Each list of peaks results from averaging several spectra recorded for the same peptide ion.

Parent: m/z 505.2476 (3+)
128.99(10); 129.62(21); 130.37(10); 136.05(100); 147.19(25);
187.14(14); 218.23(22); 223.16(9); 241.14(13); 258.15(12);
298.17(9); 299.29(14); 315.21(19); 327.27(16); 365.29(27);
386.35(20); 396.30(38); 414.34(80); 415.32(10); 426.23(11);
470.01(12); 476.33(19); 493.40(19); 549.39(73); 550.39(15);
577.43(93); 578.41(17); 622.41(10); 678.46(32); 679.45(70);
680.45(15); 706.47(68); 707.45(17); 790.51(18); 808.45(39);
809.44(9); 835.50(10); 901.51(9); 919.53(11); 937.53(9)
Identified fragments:
mz,ion
147.19,y(1)+
218.23,y(2)+
365.29,y(3)+
493.40,y(4)+
622.41,y(5)+
808.45,y(7)+
937.53,y(8)+
327.27,b(3)+
414.34,b(4)+
577.43,b(5)+
706.47,b(6)+
835.50,b(7)+
476.33,y(4)-NH3+
919.53,y(8)-H2O+
299.29,a(3)+
386.35,a(4)+
549.39,a(5)+
679.45,y(6)+ or y(12)++
136.05,imm Y
415.32,b(4)+ isotope
578.41,b(5)+ isotope
707.45,b(6)+ isotope
809.44,y(7)+ isotope
Top hit: RAVSYEEGEQFAK (0.99)
Modifications: none
Formula: C66H100N18O23
Monoisotopic mass: 1512.7209 Da
Backbone bonds with an ion: 10 of 12
Order taken from the database: R1-V3

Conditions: Sample organism: Zea mays. Precursors were fragmented using HCD. Fragment masses are of low resolution, good to about 0.5 m/z.